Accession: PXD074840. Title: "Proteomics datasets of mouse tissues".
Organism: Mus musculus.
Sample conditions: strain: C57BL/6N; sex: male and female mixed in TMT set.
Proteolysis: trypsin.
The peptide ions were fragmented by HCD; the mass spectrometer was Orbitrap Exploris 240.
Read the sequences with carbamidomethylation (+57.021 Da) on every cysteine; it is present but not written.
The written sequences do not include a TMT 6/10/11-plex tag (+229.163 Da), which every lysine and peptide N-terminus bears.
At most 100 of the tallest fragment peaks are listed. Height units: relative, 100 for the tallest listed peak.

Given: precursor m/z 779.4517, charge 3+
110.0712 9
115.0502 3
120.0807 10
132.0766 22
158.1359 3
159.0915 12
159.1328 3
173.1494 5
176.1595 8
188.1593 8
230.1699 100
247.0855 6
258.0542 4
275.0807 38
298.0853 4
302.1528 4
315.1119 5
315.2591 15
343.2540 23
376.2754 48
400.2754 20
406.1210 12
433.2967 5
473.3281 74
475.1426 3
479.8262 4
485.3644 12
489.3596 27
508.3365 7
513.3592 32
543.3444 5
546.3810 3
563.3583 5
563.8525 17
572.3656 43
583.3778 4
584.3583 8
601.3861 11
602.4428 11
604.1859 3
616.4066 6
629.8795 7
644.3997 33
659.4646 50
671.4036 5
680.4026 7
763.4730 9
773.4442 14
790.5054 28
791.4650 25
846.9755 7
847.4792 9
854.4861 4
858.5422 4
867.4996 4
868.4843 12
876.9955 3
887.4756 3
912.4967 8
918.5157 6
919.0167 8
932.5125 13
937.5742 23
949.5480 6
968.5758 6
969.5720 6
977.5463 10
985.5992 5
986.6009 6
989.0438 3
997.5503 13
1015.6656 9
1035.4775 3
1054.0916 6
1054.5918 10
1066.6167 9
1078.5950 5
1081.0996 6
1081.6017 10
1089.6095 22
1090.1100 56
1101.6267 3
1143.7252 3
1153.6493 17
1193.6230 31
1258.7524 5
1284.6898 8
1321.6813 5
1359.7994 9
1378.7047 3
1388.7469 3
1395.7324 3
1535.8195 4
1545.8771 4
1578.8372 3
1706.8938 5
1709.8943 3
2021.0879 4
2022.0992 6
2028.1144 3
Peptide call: LGLMFWTDQGKQPK
Chance of being right: 99%
Close rivals: n/a
Modified residues: only the fixed ones; Error: +0.1 ppm; Share of listed intensity explained: 57%; Cleavages seen: 13 of 13; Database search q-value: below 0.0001; Protein: Low-density lipoprotein receptor-related protein 2 (Lrp2, A2ARV4); Residues: 4198-4211; Taxon: Mus musculus; Observed mass: 2335.333 Da; Residues whose order the peaks leave open: none
What each peak is: 376.2754 is y1; 473.3281 is y2; 601.3861 is y3; 479.8262 is y4^2; 1015.6656 is y5; 508.3365 is y5^2; 1143.7252 is y6; 572.3656 is y6^2; 1258.7524 is y7; 629.8795 is y7^2; 1359.7994 is y8; 680.4026 is y8^2; 1545.8771 is y9; 773.4442 is y9^2; 846.9755 is y10^2; 912.4967 is y11^2; 997.5503 is y13^2; 343.2540 is b1; 400.2754 is b2; 513.3592 is b3; 644.3997 is b4; 791.4650 is b5; 977.5463 is b6; 1078.5950 is b7; 1193.6230 is b8; 1321.6813 is b9; 1378.7047 is b10; 868.4843 is b11^2; 932.5125 is b12^2; 583.3778 is y3-18; 584.3583 is y3-17; 563.8525 is y6-17^2; 671.4036 is y8-18^2; 989.0438 is y13-17^2; 315.2591 is a1; 485.3644 is a3; 616.4066 is a4; 763.4730 is a5; 949.5480 is a6; 302.1528 is int. GLM; 543.3444 is int. QGK; 120.0807 is F immonium; 159.0915 is W immonium; 230.1699 is intact tag; 847.4792 is y10^2 isotope